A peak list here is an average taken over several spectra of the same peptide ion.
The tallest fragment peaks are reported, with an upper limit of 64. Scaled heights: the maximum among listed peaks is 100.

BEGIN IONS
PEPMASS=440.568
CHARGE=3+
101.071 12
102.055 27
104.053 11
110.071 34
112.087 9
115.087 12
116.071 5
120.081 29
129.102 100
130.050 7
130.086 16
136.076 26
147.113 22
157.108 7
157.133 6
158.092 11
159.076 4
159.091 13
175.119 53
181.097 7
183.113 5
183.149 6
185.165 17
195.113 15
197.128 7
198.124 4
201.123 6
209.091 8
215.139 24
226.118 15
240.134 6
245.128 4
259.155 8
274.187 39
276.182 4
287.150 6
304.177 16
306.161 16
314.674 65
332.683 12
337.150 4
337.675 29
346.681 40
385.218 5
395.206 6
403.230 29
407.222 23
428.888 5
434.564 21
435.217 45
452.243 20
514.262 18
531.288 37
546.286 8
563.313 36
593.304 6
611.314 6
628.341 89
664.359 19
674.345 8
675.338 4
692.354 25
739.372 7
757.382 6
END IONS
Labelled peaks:
* 628.341 = y5
* 314.674 = y5 2+
* 175.119 = y1
* 435.217 = b3
* 346.681 = b5 2+
* 274.187 = y2
* 531.288 = y4
* 563.313 = b4
* 120.081 = immonium F
* 337.675 = b5-H2O 2+
* 403.230 = y3
* 102.055 = immonium E
* 692.354 = b5
* 407.222 = a3
* 434.564 = p-H2O 3+
* 664.359 = a5
* 514.262 = y4-NH3
* 306.161 = y5-NH3 2+
* 304.177 = b2
* 226.118 = internal-PQ
* 101.071 = immonium Q
* 158.092 = y1-NH3
* 104.053 = immonium M
* 112.087 = immonium R-NH3
* 546.286 = b4-NH3
* 674.345 = b5-H2O
* 157.108 = y1-H2O
* 739.372 = y6-H2O
* 757.382 = y6
* 395.206 = b6 2+
* 287.150 = b2-NH3
* 611.314 = y5-NH3
* 385.218 = y3-H2O
* 198.124 = internal-PQ-CO
* 276.182 = a2
* 675.338 = b5-H2O isotope
Ranking:
- RFMKEPQEVR (confidence 99%)
PTMs: none | Bond coverage: 8 of 9 | Organism: Escherichia coli | Stretches of unproven order: R1-F2

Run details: Sample: Escherichia coli. Peptide fragmentation: HCD.